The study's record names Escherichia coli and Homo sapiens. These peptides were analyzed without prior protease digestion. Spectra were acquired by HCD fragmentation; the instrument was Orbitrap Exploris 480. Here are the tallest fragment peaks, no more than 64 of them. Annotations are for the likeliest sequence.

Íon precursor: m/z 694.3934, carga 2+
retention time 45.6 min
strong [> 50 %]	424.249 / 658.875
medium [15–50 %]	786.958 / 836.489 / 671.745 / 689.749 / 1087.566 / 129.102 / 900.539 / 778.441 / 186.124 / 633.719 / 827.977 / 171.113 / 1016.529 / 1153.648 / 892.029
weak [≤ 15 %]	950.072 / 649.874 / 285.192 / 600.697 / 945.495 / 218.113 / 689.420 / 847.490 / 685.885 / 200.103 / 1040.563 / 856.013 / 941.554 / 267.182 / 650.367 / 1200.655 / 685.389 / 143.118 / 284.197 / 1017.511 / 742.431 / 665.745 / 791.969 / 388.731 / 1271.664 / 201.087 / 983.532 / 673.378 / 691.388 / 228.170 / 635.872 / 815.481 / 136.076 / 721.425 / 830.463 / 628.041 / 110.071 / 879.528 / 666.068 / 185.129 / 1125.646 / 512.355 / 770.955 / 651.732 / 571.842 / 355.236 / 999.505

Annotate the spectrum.
ion	m/z
y2	218.11
y6	691.39
y7	847.49
y7(2+)	424.25
b2	171.11
b3	284.20
b4	355.24
b12(2+)	649.87
y2-H2O	200.10
y2-NH3	201.09
y7-NH3	830.46
y8-NH3	945.50
y9-NH3	1016.53
y10-NH3	1087.57
y11-NH3	1200.66
b10-NH3	1040.56
b11-NH3	1153.65
a2	143.12
parent-H2O(2+)	685.39
parent-NH3(2+)	685.89

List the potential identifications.
VAIAADRRFGIQA (high, 99%)

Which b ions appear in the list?
b2, b3, b4 and b12.